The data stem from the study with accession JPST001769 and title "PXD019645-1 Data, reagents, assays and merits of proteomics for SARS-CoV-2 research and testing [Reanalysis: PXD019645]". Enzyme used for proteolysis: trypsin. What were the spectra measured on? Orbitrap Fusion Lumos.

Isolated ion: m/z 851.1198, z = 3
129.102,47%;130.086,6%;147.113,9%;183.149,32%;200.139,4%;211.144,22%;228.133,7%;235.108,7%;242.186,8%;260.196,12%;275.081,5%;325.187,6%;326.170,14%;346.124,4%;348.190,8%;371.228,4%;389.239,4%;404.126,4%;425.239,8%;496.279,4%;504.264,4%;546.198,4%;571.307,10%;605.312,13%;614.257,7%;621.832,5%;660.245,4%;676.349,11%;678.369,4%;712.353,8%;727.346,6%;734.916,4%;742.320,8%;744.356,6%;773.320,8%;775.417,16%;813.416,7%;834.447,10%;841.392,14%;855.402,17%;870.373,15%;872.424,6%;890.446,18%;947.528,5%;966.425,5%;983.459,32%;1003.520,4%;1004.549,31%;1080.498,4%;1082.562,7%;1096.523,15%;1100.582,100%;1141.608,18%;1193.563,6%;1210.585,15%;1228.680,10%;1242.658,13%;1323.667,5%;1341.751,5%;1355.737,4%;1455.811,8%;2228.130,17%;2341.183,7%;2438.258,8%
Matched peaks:
129.102: y1-H2O
130.086: y1-NH3
147.113: y1
183.149: a2
200.139: internal IN-CO
211.144: b2
228.133: internal IN
242.186: y2-H2O
260.196: y2
275.081: internal NC[Carbamidomethyl]
325.187: internal PIN
326.170: internal PID
346.124: internal TDE
371.228: y3-H2O
389.239: y3
404.126: internal NC[Carbamidomethyl]E
425.239: internal PIDV
496.279: internal PIDVA
504.264: y4
546.198: internal C[Carbamidomethyl]EQQ
605.312: y5
614.257: internal PINC[Carbamidomethyl]E
676.349: y6
727.346: b6
742.320: internal PINC[Carbamidomethyl]EQ
775.417: y7
855.402: b7
890.446: y8
966.425: b8-NH3
983.459: b8
1003.520: y9
1082.562: y10-H2O
1100.582: y10
1193.563: b10-NH3
1210.585: b10
1228.680: y11
1323.667: b11
1341.751: y12
1455.811: y13
2228.130: y19
2341.183: y20
2438.258: y21
Possible identities:
- IPINC[Carbamidomethyl]EQQINLKPIDVATDEIK [99%]
Mods: carbamidomethylation on C5; Molecular formula: C111H187N29O37S; Calculated mass: 2550.3363 Da; Matched intensity: 72%; Bond coverage: 19 of 21; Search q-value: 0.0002; Order not fixed by the main ion series: N4-E6